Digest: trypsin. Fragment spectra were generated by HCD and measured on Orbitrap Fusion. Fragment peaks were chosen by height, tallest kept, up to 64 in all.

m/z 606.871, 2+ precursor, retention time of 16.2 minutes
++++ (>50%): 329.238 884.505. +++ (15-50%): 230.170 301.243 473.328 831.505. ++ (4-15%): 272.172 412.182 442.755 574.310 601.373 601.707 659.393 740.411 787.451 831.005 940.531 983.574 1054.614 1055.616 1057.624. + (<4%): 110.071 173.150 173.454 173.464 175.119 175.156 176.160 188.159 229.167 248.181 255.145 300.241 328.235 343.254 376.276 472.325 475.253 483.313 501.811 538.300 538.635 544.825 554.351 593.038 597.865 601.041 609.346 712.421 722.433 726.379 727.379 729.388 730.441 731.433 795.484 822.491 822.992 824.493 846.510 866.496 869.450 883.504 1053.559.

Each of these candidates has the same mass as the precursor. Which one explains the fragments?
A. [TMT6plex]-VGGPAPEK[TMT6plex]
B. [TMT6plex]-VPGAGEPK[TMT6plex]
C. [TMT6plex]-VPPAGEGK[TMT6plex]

B.

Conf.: 0.99
Ions assigned: {"whole tag": 230.170, "a(1)": 301.243, "b(1)": 329.238, "y(1)": 376.276, "internal-PGAGE": 412.182, "y(7)++": 442.755, "y(2)": 473.328, "b(3)": 483.313, "b(4)": 554.351, "p-H2O++": 597.865, "y(4)": 659.393, "y(5)-H2O": 712.421, "b(6)": 740.411, "y(6)": 787.451, "y(7)-H2O": 866.496, "y(7)": 884.505}